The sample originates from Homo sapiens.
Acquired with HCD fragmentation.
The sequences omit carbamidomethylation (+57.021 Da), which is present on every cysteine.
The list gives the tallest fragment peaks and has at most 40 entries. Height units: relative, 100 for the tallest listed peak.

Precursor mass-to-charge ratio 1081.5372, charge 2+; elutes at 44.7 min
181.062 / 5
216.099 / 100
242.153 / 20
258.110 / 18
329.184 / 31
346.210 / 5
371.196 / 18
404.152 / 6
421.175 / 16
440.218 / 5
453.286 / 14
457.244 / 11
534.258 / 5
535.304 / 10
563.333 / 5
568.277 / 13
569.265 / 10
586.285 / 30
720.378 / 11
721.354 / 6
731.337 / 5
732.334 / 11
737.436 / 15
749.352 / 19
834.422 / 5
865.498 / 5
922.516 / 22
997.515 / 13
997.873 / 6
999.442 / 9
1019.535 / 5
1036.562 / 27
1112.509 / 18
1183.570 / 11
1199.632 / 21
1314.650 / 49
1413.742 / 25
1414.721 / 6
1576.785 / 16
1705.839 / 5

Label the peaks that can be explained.
453.286 is y4+ | 737.436 is y7+ +GVQ | 865.498 is y9+ +GA | 922.516 is y10+ +G | 1036.562 is y11+ +N | 1199.632 is y12+ +Y | 1314.650 is y13+ +D | 1576.785 is y15+ +YV | 1705.839 is y16+ +E | 216.099 is b2+ +SQ | 329.184 is b3+ +I | 457.244 is b4+ +Q | 586.285 is b5+ +E | 749.352 is b6+ +Y | 1019.535 is y11-NH3+ | 440.218 is b4-NH3+ | 568.277 is b5-H2O+ | 569.265 is b5-NH3+ | 731.337 is b6-H2O+ | 721.354 is a6+ | 242.153 is int. QI | 258.110 is int. QE | 371.196 is int. IQE | 421.175 is int. QEY | 534.258 is int. IQEY

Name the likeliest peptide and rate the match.
SQIQEYVDYNGGAGVQHIAL
How sure: high, 99%

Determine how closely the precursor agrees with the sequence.
The calculated m/z is 1081.5293, so the error is +7.3 ppm.

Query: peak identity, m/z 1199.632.
The ion y12+ accounts for m/z 1199.632: the last 12 residues (YNGGAGVQHIAL), charge 1+.

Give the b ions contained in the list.
b2, b3, b4, b5 and b6.